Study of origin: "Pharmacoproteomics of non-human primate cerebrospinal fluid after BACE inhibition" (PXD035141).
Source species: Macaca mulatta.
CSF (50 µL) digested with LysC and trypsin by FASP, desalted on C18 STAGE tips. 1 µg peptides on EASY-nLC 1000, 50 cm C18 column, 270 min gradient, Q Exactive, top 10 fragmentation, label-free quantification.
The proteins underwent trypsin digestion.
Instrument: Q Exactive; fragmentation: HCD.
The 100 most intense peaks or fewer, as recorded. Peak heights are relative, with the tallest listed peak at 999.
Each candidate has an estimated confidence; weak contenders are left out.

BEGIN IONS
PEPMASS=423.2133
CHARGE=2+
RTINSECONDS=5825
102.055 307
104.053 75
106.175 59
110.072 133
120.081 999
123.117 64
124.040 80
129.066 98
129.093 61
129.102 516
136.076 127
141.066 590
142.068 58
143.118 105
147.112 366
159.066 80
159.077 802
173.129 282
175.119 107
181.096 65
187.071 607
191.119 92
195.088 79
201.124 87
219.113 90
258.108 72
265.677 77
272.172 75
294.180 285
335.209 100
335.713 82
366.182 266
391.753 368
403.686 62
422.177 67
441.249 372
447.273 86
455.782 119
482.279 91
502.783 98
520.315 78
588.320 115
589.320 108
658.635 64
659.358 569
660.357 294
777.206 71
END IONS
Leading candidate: GEAFFFK (prob. 0.98)
Molecular formula: C43H56N8O10 | Calculated monoisotopic mass: 844.4119 Da | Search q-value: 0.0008
Fragment matches:
F immonium	120.081
a2	159.077
b2	187.071
y5	659.358
y1-H2O	129.102
y3	441.249
y1	147.112
E immonium	102.055
y5 iso1	660.357
y2	294.180
internal AFF	366.182
y4	588.320
internal AF-CO	191.119
internal AF	219.113
b3	258.108